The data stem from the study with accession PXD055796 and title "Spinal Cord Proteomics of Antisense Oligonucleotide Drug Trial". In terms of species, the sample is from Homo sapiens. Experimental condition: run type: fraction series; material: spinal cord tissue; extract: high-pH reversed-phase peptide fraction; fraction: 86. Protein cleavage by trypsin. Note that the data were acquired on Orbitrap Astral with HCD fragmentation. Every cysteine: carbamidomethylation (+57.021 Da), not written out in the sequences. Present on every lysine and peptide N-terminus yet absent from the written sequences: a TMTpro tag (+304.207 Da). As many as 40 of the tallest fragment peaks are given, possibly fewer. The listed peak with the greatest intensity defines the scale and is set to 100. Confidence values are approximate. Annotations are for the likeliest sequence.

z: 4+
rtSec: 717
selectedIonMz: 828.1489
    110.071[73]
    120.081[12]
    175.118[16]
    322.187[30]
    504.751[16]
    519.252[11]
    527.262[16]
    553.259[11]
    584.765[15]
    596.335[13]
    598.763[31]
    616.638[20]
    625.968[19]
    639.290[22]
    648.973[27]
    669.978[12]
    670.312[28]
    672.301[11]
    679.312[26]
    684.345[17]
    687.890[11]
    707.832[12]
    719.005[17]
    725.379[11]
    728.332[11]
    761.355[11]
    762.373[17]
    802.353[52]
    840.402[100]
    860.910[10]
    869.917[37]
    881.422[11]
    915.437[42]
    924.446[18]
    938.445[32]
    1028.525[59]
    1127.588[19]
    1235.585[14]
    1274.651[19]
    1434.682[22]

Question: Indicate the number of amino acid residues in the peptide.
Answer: Peptide length = 24 residues.

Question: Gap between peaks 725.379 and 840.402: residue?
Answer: Spacing 115.023 -> aspartate (D), residue mass 115.027.

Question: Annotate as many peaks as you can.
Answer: 175.12 is y1; 322.19 is y2; 639.29 is y5; 802.35 is y6; 915.44 is y7; 1028.53 is y8; 1127.59 is y9; 1274.65 is y10; 1434.68 is y11; 719.01 is y17^3+; 1235.59 is y20^2+; 596.34 is b2; 725.38 is b3; 840.40 is b4; 762.37 is b10^2+; 869.92 is b12^2+; 938.45 is b13^2+; 625.97 is b13^3+; 679.31 is b14^3+; 728.33 is b15^3+; 761.36 is b16^3+; 860.91 is b12-H2O^2+; 684.35 is int(PAFRPD); 110.07 is immonium H; 120.08 is immonium F

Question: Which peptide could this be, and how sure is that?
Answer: YQEDPAFRPDQSHCFVILYGMEFR
Posterior probability: 99%

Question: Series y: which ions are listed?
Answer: y1, y2, y5, y6, y7, y8, y9, y10, y11, y17 and y20.

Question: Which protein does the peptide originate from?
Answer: 1-phosphatidylinositol 4,5-bisphosphate phosphodiesterase gamma-1 (PLCG1, P19174), residues 93 to 116.